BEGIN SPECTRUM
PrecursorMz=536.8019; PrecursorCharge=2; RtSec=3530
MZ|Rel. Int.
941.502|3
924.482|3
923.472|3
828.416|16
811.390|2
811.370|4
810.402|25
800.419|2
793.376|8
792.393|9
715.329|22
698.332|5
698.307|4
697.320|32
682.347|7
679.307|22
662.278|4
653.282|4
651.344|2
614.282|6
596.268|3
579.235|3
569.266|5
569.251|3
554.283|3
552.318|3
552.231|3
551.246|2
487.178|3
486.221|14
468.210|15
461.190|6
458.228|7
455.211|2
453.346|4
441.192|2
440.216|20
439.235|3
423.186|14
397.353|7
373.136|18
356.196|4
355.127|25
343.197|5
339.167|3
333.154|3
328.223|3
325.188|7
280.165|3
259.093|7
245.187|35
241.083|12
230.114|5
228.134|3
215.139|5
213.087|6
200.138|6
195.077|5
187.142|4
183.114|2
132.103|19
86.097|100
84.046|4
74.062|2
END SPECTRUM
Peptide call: EENIQTLLI (firm, 99%)
Mods: none | Molecular formula: C47H81N11O17 | Calculated mass: 1071.5812 Da | Mass error: +7.5 ppm | Intensity explained: 69% | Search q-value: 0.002 | Organism: Homo sapiens | Neutral mass: 1071.589 Da | Stretches of unproven order: none
Fragment ions:
- 86.097: immonium L/I
- 245.187: y2
- 697.320: b6-H2O
- 355.127: b3-H2O
- 810.402: b7-H2O
- 715.329: b6
- 132.103: y1
- 373.136: b3
- 828.416: b7
- 468.210: b4-H2O
- 486.221: b4
- 241.083: b2-H2O
- 325.188: int(IQT-H2O)
- 259.093: b2
- 458.228: a4
- 614.282: b5
- 215.139: int(TL)
- 230.114: int(QT)
- 343.197: int(IQT)
- 356.196: int(NIQ)
- 84.046: immonium E-H2O
- 698.307: b6-NH3
- 228.134: int(NI)
- 596.268: b5-H2O
- 941.502: b8
- 924.482: b8-NH3
- 923.472: b8-H2O
- 328.223: int(TLL)
- 800.419: a7
- 811.390: b7-NH3

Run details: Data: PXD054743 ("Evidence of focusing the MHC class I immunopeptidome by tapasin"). The sample comes from Homo sapiens. Sample conditions: strain: LCL 721.220; material: B-lymphoblast cell line; genotype: HLA-B*44:02 with tapasin; extract: MHC class I immunoaffinity purified peptides, acid eluted; fraction: 7. Undigested sample; no protease applied. The measurements were made on TripleTOF 5600.